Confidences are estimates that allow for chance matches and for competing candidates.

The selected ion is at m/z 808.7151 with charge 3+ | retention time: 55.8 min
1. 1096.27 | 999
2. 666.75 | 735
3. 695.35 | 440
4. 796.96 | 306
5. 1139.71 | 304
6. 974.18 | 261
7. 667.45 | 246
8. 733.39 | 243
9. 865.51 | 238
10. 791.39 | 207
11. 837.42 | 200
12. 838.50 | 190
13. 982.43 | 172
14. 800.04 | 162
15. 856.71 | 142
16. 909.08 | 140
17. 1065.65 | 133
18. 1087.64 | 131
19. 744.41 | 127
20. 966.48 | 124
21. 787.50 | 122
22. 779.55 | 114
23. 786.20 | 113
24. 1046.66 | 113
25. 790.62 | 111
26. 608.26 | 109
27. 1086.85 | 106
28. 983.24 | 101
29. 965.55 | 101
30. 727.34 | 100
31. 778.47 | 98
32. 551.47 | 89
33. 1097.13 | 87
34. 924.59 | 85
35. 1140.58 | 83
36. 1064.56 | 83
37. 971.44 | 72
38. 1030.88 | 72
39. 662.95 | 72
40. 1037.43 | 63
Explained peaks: 608.26 is y5 or y10^2; 662.95 is b11^2; 695.35 is y6; 727.34 is b12^2; 791.39 is y7-17; 800.04 is b13-18^2; 865.51 is b14^2; 909.08 is b15^2; 924.59 is b7; 971.44 is y8; 982.43 is b16^2; 1037.43 is b8; 1046.66 is b17^2; 1096.27 is b18^2; 1139.71 is b19^2
Peptide call: KQYEDLM[Oxidation]LATDEYLSM[Oxidation]QVSK [99%]
Modified residues: oxidation on M7 and oxidation on M16; Molecular formula: C104H166N24O38S2; Calculated monoisotopic mass: 2423.1236 Da; Mass error: -0.1 ppm; Measured neutral mass: 2423.123 Da

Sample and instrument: Conditions of this sample: run type: fraction series; organism: Methanosaeta and Candidatus Velamenicoccus archaeovorus (enrichment culture); material: cells; medium: methanogenic medium with limonene as carbon source; fraction: gel slice 02. The proteins had been digested by trypsin. The mass spectrometer used was LTQ Orbitrap Velos, with CID as the fragmentation method. Fragment masses are of low resolution, good to about 0.5 m/z.